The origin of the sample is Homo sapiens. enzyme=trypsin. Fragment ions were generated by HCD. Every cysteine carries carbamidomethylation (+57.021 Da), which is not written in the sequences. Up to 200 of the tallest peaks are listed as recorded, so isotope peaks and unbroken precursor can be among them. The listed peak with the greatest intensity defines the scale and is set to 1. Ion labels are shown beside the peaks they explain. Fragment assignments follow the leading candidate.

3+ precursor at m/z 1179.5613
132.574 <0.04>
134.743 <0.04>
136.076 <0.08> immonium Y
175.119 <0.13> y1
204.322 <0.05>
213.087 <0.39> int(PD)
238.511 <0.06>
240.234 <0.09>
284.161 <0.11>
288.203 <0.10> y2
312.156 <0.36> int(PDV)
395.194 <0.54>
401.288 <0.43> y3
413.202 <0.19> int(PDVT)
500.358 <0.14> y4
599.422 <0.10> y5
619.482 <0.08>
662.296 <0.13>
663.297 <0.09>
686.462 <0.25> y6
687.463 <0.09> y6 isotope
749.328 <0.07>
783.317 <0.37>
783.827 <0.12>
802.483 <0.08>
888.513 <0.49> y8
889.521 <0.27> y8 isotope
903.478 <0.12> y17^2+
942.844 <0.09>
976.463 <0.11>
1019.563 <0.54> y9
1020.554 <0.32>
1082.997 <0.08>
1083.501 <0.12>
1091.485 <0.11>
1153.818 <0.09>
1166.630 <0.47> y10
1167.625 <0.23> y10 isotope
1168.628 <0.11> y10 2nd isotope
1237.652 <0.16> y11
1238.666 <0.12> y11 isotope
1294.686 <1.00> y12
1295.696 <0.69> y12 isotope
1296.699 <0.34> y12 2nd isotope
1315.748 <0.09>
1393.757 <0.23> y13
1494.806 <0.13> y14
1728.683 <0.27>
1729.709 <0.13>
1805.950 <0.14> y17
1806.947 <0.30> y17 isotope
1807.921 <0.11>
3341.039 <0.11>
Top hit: MFGQSISGGIDMDGNGYPDVTVGAFMSDSVVLLR as its M+1 isotope (0.85)
Mods: none
Formula: C153H239N39O51S3
Monoisotopic mass: 3534.6469 Da
Cleavages seen: 14 of 33
Protein match: Integrin alpha-9 (ITGA9, Q13797)
Protein's organism: Homo sapiens
Order taken from the database: M1-Y17, P18-V20, S27-D28